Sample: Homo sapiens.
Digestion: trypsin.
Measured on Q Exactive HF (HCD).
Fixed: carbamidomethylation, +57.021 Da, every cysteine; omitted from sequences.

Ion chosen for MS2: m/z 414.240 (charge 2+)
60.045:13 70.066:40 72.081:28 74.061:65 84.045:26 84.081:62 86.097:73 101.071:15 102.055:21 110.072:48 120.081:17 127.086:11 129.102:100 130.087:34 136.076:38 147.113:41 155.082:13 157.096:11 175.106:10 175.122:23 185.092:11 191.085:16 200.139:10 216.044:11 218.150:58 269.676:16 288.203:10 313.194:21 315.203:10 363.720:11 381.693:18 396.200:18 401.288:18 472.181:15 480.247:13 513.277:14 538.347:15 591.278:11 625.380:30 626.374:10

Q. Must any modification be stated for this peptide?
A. No, none to report.

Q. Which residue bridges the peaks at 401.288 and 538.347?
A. A difference of 137.059 is observed; it matches histidine (H), residue mass 137.059.

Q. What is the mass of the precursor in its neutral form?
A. Applying (m/z − 1.00728) × 2 yields 826.465 Da.

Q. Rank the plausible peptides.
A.
* TTSHLLR (99%)

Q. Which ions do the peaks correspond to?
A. 175.122 y1 +R | 288.203 y2 +L | 401.288 y3 +L | 538.347 y4 +H | 269.676 y4^2 | 625.380 y5 +S | 313.194 y5^2 | 363.720 y6^2 +T | 185.092 b2-H2O | 74.061 a1 | 175.106 a2 | 60.045 immonium S | 86.097 immonium L/I | 110.072 immonium H

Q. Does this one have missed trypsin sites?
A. The peptide contains none.

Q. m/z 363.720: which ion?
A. That peak, m/z 363.720, is y6^2: the last 6 residues (TSHLLR), charge 2+.

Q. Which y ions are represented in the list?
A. y1, y2, y3, y4, y5 and y6.

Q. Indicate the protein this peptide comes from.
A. Histone-lysine N-methyltransferase 2A (KMT2A, Q03164), residues 1656 to 1662.